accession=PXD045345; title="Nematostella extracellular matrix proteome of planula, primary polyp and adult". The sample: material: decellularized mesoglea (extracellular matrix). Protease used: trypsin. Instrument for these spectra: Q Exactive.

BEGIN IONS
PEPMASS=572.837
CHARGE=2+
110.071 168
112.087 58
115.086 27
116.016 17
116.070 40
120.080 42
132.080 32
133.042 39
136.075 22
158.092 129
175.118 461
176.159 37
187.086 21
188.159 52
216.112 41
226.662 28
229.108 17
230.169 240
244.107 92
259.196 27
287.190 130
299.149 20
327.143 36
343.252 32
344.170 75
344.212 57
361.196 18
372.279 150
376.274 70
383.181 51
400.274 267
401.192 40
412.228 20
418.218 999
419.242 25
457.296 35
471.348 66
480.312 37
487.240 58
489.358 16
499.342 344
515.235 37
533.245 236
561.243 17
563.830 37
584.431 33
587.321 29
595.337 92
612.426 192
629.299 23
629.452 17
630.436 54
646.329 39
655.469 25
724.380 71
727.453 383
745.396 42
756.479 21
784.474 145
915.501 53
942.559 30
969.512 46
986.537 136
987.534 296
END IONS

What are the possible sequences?
1) [TMT6plex]-GIVIDGWR	0.99

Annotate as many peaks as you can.
ion	m/z
y1	175.118
y2	361.196
y3	418.218
y4	533.245
y5	646.329
y6	745.396
b1	287.190
b2	400.274
b3	499.342
b4	612.426
b5	727.453
b6	784.474
y1-NH3	158.092
y2-NH3	344.170
y3-NH3	401.192
y4-H2O	515.235
y5-NH3	629.299
a1	259.196
a2	372.279
a3	471.348
a4	584.431
a6	756.479
precursor-H2O 2+	563.830
int. GW-CO	216.112
int. GW	244.107
immonium R-NH3	112.087
cleaved tag	230.169

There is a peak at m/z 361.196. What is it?
m/z 361.196 = y2; the last 2 residues (WR), charge 1+.

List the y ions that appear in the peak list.
y1, y2, y3, y4, y5 and y6.